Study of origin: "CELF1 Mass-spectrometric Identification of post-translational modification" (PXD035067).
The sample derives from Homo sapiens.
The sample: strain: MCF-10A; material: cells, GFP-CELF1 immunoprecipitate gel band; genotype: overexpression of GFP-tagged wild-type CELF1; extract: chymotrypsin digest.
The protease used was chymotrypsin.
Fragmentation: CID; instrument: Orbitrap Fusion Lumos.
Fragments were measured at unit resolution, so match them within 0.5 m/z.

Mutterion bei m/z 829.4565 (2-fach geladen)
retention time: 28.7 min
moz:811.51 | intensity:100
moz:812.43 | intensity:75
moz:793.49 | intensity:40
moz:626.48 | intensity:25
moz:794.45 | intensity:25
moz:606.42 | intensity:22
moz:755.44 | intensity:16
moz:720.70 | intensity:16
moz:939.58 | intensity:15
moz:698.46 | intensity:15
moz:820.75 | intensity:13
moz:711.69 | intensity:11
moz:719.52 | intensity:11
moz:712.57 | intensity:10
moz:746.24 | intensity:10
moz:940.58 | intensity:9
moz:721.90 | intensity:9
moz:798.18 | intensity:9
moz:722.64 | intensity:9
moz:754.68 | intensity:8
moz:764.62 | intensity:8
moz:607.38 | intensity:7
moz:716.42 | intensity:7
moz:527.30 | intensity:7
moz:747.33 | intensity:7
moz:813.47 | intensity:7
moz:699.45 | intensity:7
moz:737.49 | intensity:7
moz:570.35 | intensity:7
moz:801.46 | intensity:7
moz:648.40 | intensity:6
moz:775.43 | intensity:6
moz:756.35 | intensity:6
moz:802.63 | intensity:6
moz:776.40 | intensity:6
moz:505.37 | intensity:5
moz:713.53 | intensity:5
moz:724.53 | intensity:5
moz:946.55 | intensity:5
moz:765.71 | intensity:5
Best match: AGSPKGTIQVITQGTSL
ID confidence: very high
Modified residues: none | Monoisotopic mass: 1656.9046 Da | Matched intensity: 19% | Backbone bonds with an ion: 5 of 16 | From protein: D-3-phosphoglycerate dehydrogenase (PHGDH, O43175) | Protein positions: 347-363 | Taxon: Homo sapiens
Assignments: {"505.37": "y5", "606.42": "y6", "607.38": "y6 iso1", "719.52": "y7", "720.70": "b15²⁺", "801.46": "y8-NH3", "820.75": "parent-H2O²⁺", "939.58": "b10", "940.58": "b10 iso1", "946.55": "y9"}